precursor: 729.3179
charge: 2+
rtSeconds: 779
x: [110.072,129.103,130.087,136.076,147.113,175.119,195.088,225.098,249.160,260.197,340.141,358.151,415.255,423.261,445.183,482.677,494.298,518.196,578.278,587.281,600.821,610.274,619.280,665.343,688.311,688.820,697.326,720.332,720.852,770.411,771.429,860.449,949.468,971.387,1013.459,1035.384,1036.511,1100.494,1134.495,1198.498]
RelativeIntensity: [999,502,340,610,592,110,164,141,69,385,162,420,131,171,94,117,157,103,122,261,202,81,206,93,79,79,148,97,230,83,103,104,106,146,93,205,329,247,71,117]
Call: YGHSENM(+15.99)EAYLK (secure)
Mods: oxidation on M7; Elemental formula: C63H92N16O22S; Theoretical neutral mass: 1456.6293 Da; Mass error: -5.5 ppm; Bond coverage: 7 of 11; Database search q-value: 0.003; Neutral mass: 1456.621 Da
Fragment ions: {"110.072": "imm(H)", "136.076": "imm(Y)", "147.113": "y1", "129.103": "y1-H2O", "358.151": "b3", "260.197": "y2", "130.087": "y1-NH3", "587.281": "y10-CH4SO²⁺", "1100.494": "y9", "619.280": "y10²⁺", "1035.384": "b9", "423.261": "y3", "195.088": "internal GH", "340.141": "b3-H2O", "494.298": "y4", "697.326": "precursor-CH4SO²⁺", "971.387": "b9-CH4SO", "225.098": "internal HS", "482.677": "b8²⁺", "949.468": "y8-CH4SO", "518.196": "b9²⁺", "445.183": "b4", "1013.459": "y8", "610.274": "y10-H2O²⁺"}

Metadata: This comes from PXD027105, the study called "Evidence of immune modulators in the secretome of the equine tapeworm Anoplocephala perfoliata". Conditions of this sample: organism: Anoplocephala perfoliata; material: excretory-secretory products (culture supernatant of adult worms); medium: supplemented DMEM; time: 5 h in vitro maintenance. Digestion was done with trypsin. Instrument | Q Exactive HF.